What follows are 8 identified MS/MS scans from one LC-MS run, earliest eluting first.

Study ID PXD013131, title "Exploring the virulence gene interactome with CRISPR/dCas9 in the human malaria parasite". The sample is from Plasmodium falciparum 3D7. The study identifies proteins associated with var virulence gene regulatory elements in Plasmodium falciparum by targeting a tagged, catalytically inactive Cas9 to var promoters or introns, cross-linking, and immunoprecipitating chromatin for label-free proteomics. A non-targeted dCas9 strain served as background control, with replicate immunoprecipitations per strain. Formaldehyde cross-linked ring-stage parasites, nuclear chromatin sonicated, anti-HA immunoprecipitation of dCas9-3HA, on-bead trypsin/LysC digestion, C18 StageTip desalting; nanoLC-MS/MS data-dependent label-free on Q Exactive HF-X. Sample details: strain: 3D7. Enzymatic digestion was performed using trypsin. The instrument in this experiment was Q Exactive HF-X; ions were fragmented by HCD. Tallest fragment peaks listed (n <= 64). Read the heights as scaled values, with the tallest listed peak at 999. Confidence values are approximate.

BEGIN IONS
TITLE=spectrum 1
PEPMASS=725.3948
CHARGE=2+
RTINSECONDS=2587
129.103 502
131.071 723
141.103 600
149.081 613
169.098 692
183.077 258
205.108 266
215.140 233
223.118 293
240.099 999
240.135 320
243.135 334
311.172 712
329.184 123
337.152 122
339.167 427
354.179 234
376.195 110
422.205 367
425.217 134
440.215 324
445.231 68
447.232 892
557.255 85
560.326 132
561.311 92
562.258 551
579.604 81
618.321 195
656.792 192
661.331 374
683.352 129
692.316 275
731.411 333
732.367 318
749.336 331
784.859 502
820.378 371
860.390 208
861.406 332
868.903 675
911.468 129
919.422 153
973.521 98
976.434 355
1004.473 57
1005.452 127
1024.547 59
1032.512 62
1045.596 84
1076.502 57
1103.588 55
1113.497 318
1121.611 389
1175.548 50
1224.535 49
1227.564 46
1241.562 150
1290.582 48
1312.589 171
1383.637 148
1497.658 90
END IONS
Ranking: {"QSLPIIDHVYHK": "good"}
Explained intensity: 18%; Taxon: Plasmodium falciparum; Neutral mass: 1448.775 Da
Assigned peaks: y1-H2O+ at 129.10; b3-H2O+ at 311.17; b3+ at 329.18; y3+ at 447.23; y9++ at 561.31; y5+ at 683.35; y7+ at 911.47; y8+ at 1024.55; y9-H2O+ at 1103.59; y9+ at 1121.61

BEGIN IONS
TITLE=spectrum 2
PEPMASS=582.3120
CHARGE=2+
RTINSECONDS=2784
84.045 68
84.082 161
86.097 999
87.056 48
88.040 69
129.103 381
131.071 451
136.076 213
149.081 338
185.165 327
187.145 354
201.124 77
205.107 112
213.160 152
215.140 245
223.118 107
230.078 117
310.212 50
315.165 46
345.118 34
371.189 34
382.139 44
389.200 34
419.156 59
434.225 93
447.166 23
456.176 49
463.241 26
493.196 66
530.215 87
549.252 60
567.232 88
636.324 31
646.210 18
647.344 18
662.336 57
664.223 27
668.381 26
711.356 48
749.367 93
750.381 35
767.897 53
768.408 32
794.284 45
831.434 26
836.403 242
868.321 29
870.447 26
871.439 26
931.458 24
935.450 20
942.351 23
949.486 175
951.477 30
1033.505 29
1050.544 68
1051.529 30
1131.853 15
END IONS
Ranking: {"LTLSSIDGTEK": "firm"}
Explained intensity: 50%; Taxon: Plasmodium falciparum; Neutral mass: 1162.609 Da
Assigned peaks: imm(E-H2O) at 84.05; imm(K-NH3) at 84.08; imm(L/I) at 86.10; imm(D) at 88.04; y1-H2O+ at 129.10; a2+ at 187.15; LS internal at 201.12; b2+ at 215.14; b3-H2O+ at 310.21; y4+ at 434.23; y5+ at 549.25; y6+ at 662.34; y7+ at 749.37; y8+ at 836.40; y9+ at 949.49; y10-NH3+ at 1033.51

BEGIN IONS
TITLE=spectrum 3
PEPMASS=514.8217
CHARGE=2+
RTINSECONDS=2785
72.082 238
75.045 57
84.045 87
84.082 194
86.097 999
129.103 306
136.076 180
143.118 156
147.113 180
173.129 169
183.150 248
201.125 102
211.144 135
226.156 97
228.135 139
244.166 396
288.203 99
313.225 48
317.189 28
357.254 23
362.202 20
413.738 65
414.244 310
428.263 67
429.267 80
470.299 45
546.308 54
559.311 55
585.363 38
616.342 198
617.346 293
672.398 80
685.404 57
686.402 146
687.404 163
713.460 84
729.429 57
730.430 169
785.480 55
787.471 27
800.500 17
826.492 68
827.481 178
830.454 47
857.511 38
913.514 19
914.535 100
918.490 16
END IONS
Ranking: {"TTLKDILPK": "firm"}
Explained intensity: 40%; Taxon: Plasmodium falciparum; Neutral mass: 1027.629 Da
Assigned peaks: imm(K-NH3) at 84.08; imm(L/I) at 86.10; y1-H2O+ at 129.10; y1+ at 147.11; y2-H2O+ at 226.16; y2+ at 244.17; y3+ at 357.25; LKDI internal at 470.30; b5+ at 559.31; y5+ at 585.36; b6+ at 672.40; y6+ at 713.46; b7+ at 785.48

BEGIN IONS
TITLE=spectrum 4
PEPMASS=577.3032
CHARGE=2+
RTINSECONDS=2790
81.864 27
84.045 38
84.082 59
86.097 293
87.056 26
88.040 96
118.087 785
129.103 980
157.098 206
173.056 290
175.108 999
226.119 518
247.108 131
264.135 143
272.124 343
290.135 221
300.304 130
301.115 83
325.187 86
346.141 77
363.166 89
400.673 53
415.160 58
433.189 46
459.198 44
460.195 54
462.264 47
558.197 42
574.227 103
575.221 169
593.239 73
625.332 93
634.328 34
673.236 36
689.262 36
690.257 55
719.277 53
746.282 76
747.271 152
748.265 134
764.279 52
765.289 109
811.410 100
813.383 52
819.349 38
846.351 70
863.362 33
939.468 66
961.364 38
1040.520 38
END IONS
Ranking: {"ITQWYVSTR": "good"}
Explained intensity: 10%; Taxon: Plasmodium falciparum; Neutral mass: 1152.592 Da
Assigned peaks: imm(Q-NH3) at 84.05; imm(L/I) at 86.10; b3-H2O+ at 325.19; y4+ at 462.26; y5+ at 625.33; y6+ at 811.41; y7+ at 939.47; y8+ at 1040.52

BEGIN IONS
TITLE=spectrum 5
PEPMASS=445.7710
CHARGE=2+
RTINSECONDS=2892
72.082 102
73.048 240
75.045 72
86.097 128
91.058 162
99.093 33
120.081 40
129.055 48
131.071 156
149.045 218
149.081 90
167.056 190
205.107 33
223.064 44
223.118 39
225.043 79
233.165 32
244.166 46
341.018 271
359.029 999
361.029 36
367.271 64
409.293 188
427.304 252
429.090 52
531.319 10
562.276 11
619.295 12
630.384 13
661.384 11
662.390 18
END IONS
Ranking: {"LFVSSIPK": "good"}
Explained intensity: 10%; Taxon: Plasmodium falciparum; Neutral mass: 889.527 Da
Assigned peaks: imm(V) at 72.08; imm(L/I) at 86.10; imm(F) at 120.08; a2+ at 233.17; y2+ at 244.17; y5+ at 531.32; y6+ at 630.38

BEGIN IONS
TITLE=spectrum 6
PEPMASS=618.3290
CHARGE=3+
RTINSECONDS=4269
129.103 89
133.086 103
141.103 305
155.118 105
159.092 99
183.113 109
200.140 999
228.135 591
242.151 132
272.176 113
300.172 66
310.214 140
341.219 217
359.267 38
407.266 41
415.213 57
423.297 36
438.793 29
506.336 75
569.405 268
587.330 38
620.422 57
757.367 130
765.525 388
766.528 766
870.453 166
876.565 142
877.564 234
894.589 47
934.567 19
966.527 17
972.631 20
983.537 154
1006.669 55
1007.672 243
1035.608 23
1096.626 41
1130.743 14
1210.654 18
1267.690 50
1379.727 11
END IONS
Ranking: {"IWSAQGNILLNEVMHK": "good"}
Explained intensity: 16%; Taxon: Plasmodium falciparum; Neutral mass: 1851.965 Da
Assigned peaks: y1-H2O+ at 129.10; imm(W) at 159.09; a2+ at 272.18; b2+ at 300.17; y3+ at 415.21; b7+ at 757.37; b8+ at 870.45; b9+ at 983.54; b10+ at 1096.63; b11+ at 1210.65; y11+ at 1267.69

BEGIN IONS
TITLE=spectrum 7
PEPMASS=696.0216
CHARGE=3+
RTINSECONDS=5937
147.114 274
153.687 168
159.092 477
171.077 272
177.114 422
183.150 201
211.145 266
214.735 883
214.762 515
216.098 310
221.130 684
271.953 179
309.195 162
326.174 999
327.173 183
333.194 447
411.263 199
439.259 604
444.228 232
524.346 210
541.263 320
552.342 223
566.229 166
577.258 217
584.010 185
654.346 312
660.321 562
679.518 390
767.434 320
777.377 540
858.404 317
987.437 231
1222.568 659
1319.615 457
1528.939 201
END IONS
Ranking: {"TNPLDLLPPSNFSLDEWK": "firm"}
Explained intensity: 58%; Taxon: Plasmodium falciparum; Neutral mass: 2085.043 Da
Assigned peaks: y1+ at 147.11; imm(W) at 159.09; PL-CO internal at 183.15; PL internal at 211.15; b2+ at 216.10; PLD internal at 326.17; y2+ at 333.19; PLDL internal at 439.26; y3-H2O+ at 444.23; b5+ at 541.26; PLDLL internal at 552.34; y4+ at 577.26; b6+ at 654.35; y11++ at 660.32; b7+ at 767.43; y6+ at 777.38; y10+ at 1222.57; y11+ at 1319.62

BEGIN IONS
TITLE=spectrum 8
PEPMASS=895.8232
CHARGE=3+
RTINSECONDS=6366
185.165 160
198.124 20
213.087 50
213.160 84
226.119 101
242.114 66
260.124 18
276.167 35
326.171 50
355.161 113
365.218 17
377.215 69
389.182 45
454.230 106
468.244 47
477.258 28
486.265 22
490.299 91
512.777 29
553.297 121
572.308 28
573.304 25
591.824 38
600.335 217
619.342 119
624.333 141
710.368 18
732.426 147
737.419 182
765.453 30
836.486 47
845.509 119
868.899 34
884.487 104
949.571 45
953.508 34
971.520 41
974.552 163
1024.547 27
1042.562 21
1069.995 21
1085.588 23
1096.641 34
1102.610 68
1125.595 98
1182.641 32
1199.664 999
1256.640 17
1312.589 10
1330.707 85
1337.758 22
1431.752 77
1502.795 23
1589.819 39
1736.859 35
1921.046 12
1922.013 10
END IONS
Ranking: {"LVPDIQVALFSATMPQEILELTTR": "firm"}
Explained intensity: 81%; Taxon: Plasmodium falciparum; Neutral mass: 2684.448 Da
Assigned peaks: a2+ at 185.17; PQ-CO internal at 198.12; PD internal at 213.09; b2+ at 213.16; PQ internal at 226.12; SAT-H2O internal at 242.11; SAT internal at 260.12; y2+ at 276.17; PDI internal at 326.17; PQE internal at 355.16; y3+ at 377.22; PDIQ internal at 454.23; PQEI internal at 468.24; y4+ at 490.30; PDIQV internal at 553.30; y10-NH3++ at 591.82; y10++ at 600.34; y5+ at 619.34; PDIQVA internal at 624.33; PQEILE internal at 710.37; y6+ at 732.43; b7+ at 765.45; b8+ at 836.49; y7+ at 845.51; b9+ at 949.57; y8+ at 974.55; y9-NH3+ at 1085.59; b10+ at 1096.64; y9+ at 1102.61; y10-NH3+ at 1182.64; y10+ at 1199.66; y11+ at 1330.71; b13-H2O+ at 1337.76; y12+ at 1431.75; y13+ at 1502.80; y14+ at 1589.82